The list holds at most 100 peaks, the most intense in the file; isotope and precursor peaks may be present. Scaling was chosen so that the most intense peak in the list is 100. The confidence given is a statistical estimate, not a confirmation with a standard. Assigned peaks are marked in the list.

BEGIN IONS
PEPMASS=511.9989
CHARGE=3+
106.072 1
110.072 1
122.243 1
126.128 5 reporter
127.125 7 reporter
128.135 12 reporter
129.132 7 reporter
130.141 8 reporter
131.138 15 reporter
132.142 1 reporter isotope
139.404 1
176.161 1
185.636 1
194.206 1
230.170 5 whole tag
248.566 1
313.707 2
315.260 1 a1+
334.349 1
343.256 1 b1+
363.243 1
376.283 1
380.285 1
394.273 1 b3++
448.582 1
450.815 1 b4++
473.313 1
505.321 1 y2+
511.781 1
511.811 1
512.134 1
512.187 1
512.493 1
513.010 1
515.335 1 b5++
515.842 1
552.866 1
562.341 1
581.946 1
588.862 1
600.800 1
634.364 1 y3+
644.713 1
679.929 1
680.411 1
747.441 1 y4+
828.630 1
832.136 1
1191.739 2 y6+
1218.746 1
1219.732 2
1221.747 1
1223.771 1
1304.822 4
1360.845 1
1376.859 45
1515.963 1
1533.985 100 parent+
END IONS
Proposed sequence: (tmt)-ISK(tmt)LEEK(tmt)
Certainty: 90%
Lower-ranked matches: -
PTMs: a TMT 6/10/11-plex tag on the N-terminus, a TMT 6/10/11-plex tag on K3 and a TMT 6/10/11-plex tag on K7
Share of listed intensity explained: 69%
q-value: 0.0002
Neutral mass: 1532.975 Da
Order not shown by the fragments: S2-K3, E6-K7

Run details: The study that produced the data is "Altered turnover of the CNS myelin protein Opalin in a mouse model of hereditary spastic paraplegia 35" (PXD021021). Species of origin: Mus musculus. Sample conditions: material: brain myelin; mixed conditions: wild type and FA2H knockout at 6, 13 and 17 months. Proteins were cut into peptides with trypsin. The peptides were measured on LTQ Orbitrap Velos. Note that fragments of known charge are reported as if singly charged.